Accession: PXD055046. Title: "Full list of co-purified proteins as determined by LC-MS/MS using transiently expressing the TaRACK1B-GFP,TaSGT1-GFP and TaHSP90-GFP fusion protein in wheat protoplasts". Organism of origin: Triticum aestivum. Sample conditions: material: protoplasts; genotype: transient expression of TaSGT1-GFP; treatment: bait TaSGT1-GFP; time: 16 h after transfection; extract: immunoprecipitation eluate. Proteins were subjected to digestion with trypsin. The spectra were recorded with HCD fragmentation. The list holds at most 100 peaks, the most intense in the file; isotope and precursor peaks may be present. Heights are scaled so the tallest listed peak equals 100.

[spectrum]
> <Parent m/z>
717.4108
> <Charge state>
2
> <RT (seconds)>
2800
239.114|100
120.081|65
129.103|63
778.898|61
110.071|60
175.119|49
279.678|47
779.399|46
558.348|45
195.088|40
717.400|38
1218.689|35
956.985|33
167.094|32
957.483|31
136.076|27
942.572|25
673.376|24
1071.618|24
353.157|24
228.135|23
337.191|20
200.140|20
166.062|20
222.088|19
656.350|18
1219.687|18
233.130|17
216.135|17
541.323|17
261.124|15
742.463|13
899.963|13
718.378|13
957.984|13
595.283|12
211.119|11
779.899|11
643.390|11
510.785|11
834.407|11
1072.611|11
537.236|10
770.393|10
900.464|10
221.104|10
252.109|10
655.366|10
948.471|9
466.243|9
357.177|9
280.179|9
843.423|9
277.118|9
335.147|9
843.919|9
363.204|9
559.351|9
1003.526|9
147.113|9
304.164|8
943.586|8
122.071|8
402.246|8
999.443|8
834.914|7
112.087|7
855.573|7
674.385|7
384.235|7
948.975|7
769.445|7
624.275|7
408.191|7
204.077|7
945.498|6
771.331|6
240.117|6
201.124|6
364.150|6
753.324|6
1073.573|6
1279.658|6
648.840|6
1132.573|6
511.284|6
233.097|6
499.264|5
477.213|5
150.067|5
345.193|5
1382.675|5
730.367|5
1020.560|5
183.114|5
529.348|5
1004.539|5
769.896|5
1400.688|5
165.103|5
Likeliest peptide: SKFESLVNGLIAR (high)
Chemical formula: C64H108N18O19; Calculated mass: 1432.8038 Da; Precursor mass error: +2.3 ppm; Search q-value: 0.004; Precursor neutral mass: 1432.807 Da; Residues the ladder does not order: S1-K2, S5-L6, G9-A12
Peak labels: 112.087 -> Imm-R-NH3, 120.081 -> Imm-F, 175.119 -> y1, 216.135 -> b2, 345.193 -> b3-H2O, 363.204 -> b3, 529.348 -> y5, 643.390 -> y6, 742.463 -> y7, 942.572 -> y9, 1071.618 -> y10, 1218.689 -> y11, 1219.687 -> y11 iso1